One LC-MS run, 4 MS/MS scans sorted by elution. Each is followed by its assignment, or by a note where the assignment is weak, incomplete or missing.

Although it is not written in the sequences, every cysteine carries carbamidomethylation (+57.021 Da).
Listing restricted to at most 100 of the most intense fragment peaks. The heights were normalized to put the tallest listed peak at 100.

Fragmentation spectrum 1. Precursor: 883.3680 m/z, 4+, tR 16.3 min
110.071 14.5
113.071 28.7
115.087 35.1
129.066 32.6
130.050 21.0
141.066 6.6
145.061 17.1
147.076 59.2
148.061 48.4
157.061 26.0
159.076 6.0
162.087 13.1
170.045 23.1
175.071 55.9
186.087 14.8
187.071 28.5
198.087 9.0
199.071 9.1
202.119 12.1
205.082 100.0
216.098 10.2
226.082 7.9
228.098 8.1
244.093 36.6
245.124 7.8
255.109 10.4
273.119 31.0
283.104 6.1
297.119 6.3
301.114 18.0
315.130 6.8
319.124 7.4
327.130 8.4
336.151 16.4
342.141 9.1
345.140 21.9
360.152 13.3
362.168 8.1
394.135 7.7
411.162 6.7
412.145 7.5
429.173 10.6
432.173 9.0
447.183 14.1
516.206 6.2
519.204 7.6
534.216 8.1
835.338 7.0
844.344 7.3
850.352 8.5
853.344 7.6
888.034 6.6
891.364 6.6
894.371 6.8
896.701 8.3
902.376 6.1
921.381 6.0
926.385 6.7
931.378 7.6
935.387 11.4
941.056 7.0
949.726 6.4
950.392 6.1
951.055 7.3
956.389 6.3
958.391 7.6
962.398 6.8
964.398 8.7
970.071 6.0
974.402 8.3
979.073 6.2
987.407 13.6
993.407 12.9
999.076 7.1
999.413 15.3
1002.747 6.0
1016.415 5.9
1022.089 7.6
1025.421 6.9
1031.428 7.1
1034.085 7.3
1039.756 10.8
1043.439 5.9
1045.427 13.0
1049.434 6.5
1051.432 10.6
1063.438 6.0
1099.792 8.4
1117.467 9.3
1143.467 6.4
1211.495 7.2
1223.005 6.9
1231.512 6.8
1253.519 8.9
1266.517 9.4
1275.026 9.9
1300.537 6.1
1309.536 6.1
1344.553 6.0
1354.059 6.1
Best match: SSSGQSSSYSQHGSGSGHSSGYGQ[+0.9840]HGSRSGQSSRGE as its M+1 isotope
Confidence: very low, 30%
Other possibilities: SSSGQSSSYSQHGSGSGHSSGYGQHGSRSGQSSRGE as its M+2 isotope (very low, 25%); SSSGQSSSYSQHGSGSGHSSGYGQHGSRSGQ[+0.9840]SSRGE as its M+1 isotope (very low, 20%); SSSGQSSSYSQ[+0.9840]HGSGSGHSSGYGQHGSRSGQSSRGE as its M+1 isotope (very low, 15%)
The extra dalton could be deamidation or an isotope peak.
Measured neutral mass: 3529.443 Da (M+1 peak)
Peak annotations, taking the likeliest candidate: 110.071 -> imm(H), 130.050 -> y1-H2O+, 145.061 -> SG internal, 147.076 -> a2+, 148.061 -> y1+, 157.061 -> b2-H2O+, 175.071 -> b2+, 186.087 -> GQ internal, 187.071 -> y2-H2O+, 205.082 -> y2+, 216.098 -> y4-NH3++, 244.093 -> b3-H2O+, 255.109 -> SGQ-H2O internal, 273.119 -> SGQ internal, 301.114 -> b4-H2O+, 319.124 -> b4+, 360.152 -> SSGQ internal, 411.162 -> Q[+0.9840]HGS internal, 429.173 -> b5-H2O+, 447.183 -> b5+, 516.206 -> b6-H2O+, 534.216 -> b6+, 844.344 -> b18-H2O++, 853.344 -> b18++, 931.378 -> b20-H2O++, 956.389 -> b30+++, 999.076 -> b31+++, 999.413 -> y30+++

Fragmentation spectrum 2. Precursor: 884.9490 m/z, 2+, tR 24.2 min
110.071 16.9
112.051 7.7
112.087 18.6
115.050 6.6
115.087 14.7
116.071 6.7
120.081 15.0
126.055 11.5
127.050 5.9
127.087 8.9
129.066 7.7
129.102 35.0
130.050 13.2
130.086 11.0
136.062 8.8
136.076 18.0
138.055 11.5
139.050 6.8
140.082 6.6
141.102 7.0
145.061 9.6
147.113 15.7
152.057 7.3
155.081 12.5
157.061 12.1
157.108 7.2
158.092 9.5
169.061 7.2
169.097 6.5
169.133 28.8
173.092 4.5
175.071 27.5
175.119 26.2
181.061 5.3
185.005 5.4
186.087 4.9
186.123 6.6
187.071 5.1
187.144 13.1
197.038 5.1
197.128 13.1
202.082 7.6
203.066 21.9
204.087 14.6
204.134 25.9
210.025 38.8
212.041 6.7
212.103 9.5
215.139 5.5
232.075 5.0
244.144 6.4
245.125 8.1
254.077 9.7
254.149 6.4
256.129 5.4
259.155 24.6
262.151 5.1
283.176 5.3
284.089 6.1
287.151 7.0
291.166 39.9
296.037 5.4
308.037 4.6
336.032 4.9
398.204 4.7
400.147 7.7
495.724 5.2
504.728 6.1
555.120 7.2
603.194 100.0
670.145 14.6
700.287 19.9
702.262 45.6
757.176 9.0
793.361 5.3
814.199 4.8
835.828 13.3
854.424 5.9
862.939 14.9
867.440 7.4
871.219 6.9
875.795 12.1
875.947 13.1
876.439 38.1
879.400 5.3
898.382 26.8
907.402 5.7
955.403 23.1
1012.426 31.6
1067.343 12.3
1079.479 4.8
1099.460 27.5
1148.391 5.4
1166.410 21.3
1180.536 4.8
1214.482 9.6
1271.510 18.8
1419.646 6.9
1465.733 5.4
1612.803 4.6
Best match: RFSGSNSGNTATLTISR
Confidence: high, 90%
Modified residues: none | Molecular formula: C72H121N25O27 | Calculated monoisotopic mass: 1767.8864 Da | Measured neutral mass: 1767.883 Da | Order taken from the database: S3-G8, L13-I15
Peak annotations: 112.087 -> imm(R-NH3), 120.081 -> imm(F), 157.108 -> y1-H2O+, 158.092 -> y1-NH3+, 175.119 -> y1+, 244.144 -> y2-H2O+, 245.125 -> y2-NH3+, 262.151 -> y2+, 287.151 -> b2-NH3+, 495.724 -> b10-H2O++, 504.728 -> b10++, 793.361 -> b8+, 875.947 -> p-H2O++, 876.439 -> p-NH3++, 907.402 -> b9+, 1079.479 -> b11+, 1180.536 -> b12+, 1465.733 -> y15+, 1612.803 -> y16+

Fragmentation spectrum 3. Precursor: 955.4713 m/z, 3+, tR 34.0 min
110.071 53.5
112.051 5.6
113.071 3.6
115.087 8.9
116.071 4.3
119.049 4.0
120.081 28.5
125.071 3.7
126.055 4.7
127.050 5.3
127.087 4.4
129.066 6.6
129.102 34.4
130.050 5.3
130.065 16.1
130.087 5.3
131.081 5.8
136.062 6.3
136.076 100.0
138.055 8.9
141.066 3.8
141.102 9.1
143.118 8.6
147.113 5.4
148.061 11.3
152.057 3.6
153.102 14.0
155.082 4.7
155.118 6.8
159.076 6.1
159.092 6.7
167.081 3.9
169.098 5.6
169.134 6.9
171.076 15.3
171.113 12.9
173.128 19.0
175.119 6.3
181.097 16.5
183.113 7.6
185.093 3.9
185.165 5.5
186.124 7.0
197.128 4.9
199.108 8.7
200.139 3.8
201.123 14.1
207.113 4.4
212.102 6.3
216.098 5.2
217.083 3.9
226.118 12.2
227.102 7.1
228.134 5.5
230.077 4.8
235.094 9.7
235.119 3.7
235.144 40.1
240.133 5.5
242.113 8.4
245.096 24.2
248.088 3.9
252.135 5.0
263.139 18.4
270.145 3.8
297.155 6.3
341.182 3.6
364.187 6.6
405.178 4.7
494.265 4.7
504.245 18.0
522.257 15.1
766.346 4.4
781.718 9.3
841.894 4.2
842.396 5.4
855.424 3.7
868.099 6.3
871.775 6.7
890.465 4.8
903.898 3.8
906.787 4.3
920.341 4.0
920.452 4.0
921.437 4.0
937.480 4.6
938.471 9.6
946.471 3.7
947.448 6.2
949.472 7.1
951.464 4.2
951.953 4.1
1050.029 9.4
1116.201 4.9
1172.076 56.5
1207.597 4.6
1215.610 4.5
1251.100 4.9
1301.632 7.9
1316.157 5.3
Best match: YVTSAPM[+15.9949]PEPQAPGRYFAHSILTVSE
Confidence: high, 85%
Modified residues: oxidation on M7 | Molecular formula: C129H194N32O40S | Calculated monoisotopic mass: 2863.3851 Da | Measured neutral mass: 2863.392 Da | Order taken from the database: Y1-V2, P6-M7, P8-L22, T23-V24
Peak annotations: 110.071 -> imm(H), 120.081 -> imm(F), 127.087 -> PG-CO internal, 130.050 -> y1-H2O+, 131.081 -> SA-CO internal, 136.076 -> imm(Y), 141.066 -> SA-H2O internal, 141.102 -> AP-CO internal, 148.061 -> y1+, 155.082 -> PG internal, 159.076 -> SA internal, 169.098 -> AP internal, 173.128 -> VT-CO internal, 183.113 -> VT-H2O internal, 199.108 -> PE-CO internal, 201.123 -> VT internal, 217.083 -> y2-H2O+, 226.118 -> PQ internal, 227.102 -> PE internal, 235.094 -> y2+, 235.144 -> a2+, 245.096 -> PM[+15.9949] internal, 263.139 -> b2+, 297.155 -> PQA internal, 364.187 -> b3+, 494.265 -> a5+, 504.245 -> b5-H2O+, 522.257 -> b5+, 766.346 -> b7+, 949.472 -> p-H2O+++, 1050.029 -> y19++, 1172.076 -> y21++, 1207.597 -> y22++, 1215.610 -> b22++, 1251.100 -> y23++, 1301.632 -> y24++

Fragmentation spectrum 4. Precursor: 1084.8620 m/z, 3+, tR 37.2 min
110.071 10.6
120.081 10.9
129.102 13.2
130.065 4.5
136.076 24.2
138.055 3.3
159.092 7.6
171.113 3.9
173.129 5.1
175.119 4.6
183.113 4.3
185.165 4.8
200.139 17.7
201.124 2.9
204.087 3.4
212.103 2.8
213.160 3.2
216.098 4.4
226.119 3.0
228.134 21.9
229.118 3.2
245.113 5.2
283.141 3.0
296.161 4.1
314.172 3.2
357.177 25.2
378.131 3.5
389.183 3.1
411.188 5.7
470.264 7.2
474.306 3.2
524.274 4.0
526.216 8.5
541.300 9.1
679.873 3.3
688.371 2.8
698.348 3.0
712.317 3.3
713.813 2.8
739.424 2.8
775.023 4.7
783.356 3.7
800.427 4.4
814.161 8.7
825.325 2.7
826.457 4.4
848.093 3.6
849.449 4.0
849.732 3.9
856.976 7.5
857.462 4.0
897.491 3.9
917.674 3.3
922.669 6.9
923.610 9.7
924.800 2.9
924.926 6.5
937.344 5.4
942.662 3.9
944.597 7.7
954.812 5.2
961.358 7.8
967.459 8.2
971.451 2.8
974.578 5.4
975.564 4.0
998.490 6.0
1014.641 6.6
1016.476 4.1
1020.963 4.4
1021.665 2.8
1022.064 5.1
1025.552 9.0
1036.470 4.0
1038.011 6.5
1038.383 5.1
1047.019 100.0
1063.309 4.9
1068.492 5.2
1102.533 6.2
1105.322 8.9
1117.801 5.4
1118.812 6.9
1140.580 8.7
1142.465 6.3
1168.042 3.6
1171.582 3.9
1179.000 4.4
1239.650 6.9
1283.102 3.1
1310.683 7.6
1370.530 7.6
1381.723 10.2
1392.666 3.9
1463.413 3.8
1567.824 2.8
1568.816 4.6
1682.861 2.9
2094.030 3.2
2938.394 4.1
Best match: NIELAFDDLEPPTDDSVAAVDQASHQSLVR
Confidence: very high, 99%
Modified residues: none | Molecular formula: C139H218N38O52 | Calculated monoisotopic mass: 3251.5582 Da | Measured neutral mass: 3251.564 Da | Order taken from the database: N1-I2, D7-E10, P12-D14, S16-V17, H25-Q26, S27-V29
Peak annotations: 110.071 -> imm(H), 120.081 -> imm(F), 171.113 -> VA internal, 173.129 -> SL-CO internal, 175.119 -> y1+, 183.113 -> SL-H2O internal, 185.165 -> LV-CO internal, 200.139 -> a2+, 201.124 -> SL internal, 213.160 -> LV internal, 216.098 -> QS internal, 228.134 -> b2+, 229.118 -> DL internal, 296.161 -> PPT internal, 314.172 -> ELA internal, 357.177 -> b3+, 378.131 -> FDD internal, 411.188 -> PPTD internal, 470.264 -> b4+, 474.306 -> y4+, 524.274 -> b5-NH3+, 526.216 -> PPTDD internal, 541.300 -> b5+, 688.371 -> b6+, 739.424 -> y6+, 826.457 -> y7+, 897.491 -> y8+, 998.490 -> y19++, 1025.552 -> y9+, 1038.011 -> y20-H2O++, 1047.019 -> y20++, 1102.533 -> y21-H2O++, 1140.580 -> y10+, 1239.650 -> y11+, 1283.102 -> y24++, 1310.683 -> y12+, 1381.723 -> y13+, 1567.824 -> y15+, 1568.816 -> y15+ M+1, 1682.861 -> y16+

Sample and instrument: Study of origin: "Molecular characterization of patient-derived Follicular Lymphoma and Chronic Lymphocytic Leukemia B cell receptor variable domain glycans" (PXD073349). Source species: Homo sapiens. Digestion: Glu-C. The mass spectrometer was Orbitrap Exploris 480.